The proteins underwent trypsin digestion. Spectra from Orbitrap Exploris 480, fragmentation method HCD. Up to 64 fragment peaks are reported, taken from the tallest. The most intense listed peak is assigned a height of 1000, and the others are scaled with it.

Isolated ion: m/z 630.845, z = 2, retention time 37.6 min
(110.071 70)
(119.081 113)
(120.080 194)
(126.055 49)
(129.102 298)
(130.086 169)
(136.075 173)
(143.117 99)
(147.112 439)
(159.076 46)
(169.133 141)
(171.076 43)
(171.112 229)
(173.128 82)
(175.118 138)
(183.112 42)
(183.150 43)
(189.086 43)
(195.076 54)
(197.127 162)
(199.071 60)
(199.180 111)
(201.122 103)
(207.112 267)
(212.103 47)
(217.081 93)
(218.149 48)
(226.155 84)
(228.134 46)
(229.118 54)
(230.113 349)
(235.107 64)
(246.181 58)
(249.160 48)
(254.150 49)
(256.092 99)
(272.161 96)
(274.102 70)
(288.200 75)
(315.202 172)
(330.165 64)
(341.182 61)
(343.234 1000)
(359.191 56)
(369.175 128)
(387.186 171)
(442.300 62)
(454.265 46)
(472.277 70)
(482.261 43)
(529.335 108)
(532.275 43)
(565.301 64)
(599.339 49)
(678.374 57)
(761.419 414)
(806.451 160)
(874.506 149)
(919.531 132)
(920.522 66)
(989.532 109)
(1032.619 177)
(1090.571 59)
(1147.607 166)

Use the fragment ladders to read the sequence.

The precursor, m/z 630.845 with charge state 2+, has neutral mass 1259.675 Da.

y ladder, read from the C-terminal end, beginning with water plus a proton (19.018):
y1 147.112: +128.094 = K
y2 246.181: +99.069 = V
y3 343.234: +97.053 = P
y4 442.300: +99.066 = V
y5 529.335: +87.035 = S
y7 761.419: +232.084 = a gap, perhaps M + T
y8 874.506: +113.087 = L/I
y9 989.532: +115.026 = D
y10 1090.571: +101.039 = T
y11 1147.607: +57.036 = G
MH+ minus the last y ion: 113.08 = L/I

b ladder (N-terminus first), start = proton (1.007):
b2 171.112: +170.105 = a gap, perhaps A + V, or G + L/I
b3 272.161: +101.049 = T
b4 387.186: +115.025 = D

Partial sequence: LGTDL[232.084 Da]SVPVK. Mass does not tell L from I, so L stands for either.

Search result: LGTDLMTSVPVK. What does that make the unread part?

232.084: MT, 232.088 by calculation
Whole peptide: calculated 1259.680 Da, measured 1259.675.

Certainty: high, 99%
Fragment annotation: y1 at 147.11; y2 at 246.18; y3 at 343.23; y4 at 442.30; y5 at 529.34; y7 at 761.42; y8 at 874.51; y9 at 989.53; y10 at 1090.57; y11 at 1147.61; b2 at 171.11; b3 at 272.16; b4 at 387.19; y1-H2O at 129.10; y1-NH3 at 130.09; y11-H2O++ at 565.30; b3-H2O at 254.15; b4-H2O at 369.18; b5-H2O at 482.26; a2 at 143.12; a4 at 359.19; internal-GT at 159.08; internal-VP-CO at 169.13; internal-TS-H2O at 171.08; internal-TS at 189.09; internal-VP at 197.13; internal-TD-H2O at 199.07; internal-DL-CO at 201.12; internal-TD at 217.08; internal-DL at 229.12; internal-GTD-H2O at 256.09; internal-GTD at 274.10; internal-TDL at 330.17